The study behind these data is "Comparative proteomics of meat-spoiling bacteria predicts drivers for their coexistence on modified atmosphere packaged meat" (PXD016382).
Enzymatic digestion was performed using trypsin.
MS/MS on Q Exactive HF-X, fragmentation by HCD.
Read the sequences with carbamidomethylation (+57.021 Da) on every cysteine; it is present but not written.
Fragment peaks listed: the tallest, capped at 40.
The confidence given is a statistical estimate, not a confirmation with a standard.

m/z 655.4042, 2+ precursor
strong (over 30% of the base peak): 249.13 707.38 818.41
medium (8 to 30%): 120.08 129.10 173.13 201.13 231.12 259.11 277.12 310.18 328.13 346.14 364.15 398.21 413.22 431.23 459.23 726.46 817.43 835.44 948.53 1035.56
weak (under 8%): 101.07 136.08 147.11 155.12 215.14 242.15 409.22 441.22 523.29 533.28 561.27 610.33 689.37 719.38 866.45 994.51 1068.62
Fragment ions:
y6	726.46
y1	147.11
y9	1068.62
Call: LKNDIPQLLQK
Estimated confidence: fairly confident, 90%
Elemental formula: C59H104N16O17
Precursor mass error: +13.2 ppm
Protein: Heat-inducible transcription repressor HrcA (hrcA, A0AAW9K404)
Residues whose order the peaks leave open: L1-K2, N3-I5, P6-Q10